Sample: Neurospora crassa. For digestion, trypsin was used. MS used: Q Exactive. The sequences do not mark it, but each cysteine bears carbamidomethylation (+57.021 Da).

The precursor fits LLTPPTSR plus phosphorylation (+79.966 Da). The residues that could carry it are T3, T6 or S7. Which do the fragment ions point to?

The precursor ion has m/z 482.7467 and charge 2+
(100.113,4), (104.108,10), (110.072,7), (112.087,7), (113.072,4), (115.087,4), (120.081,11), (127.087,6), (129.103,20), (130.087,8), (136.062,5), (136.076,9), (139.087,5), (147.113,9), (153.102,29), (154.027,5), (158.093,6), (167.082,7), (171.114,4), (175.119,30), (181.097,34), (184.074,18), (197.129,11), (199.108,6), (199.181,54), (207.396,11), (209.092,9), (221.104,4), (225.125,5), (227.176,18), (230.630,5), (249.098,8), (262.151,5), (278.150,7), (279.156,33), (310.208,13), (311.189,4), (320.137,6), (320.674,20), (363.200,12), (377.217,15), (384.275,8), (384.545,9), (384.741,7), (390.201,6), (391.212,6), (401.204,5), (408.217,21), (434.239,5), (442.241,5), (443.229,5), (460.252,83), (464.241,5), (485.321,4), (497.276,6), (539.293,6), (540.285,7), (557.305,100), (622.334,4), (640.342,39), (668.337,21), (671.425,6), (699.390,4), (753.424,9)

Answer: T3 (LLT(ph)PPTSR). Compatible with y5^2+ at 279.156, y4 at 460.252 and y5 at 557.305: T3. Not compatible: T6. Putting the modification on T3 matches y5^2+ at 279.156, y4 at 460.252 and y5 at 557.305; putting it on S7 does not.

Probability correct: 99%
Marked peaks: 112.087 -> R-17 immonium; 158.093 -> y1-17; 171.114 -> int PT-28; 175.119 -> y1; 181.097 -> int PT-18; 199.108 -> int PT; 199.181 -> a2; 227.176 -> b2; 230.630 -> y4^2+; 262.151 -> y2; 279.156 -> y5^2+; 320.674 -> y6-98^2+; 363.200 -> y3; 377.217 -> y7-98^2+; 442.241 -> y4-18; 443.229 -> y4-17; 460.252 -> y4; 539.293 -> y5-18; 557.305 -> y5; 640.342 -> y6-98; 753.424 -> y7-98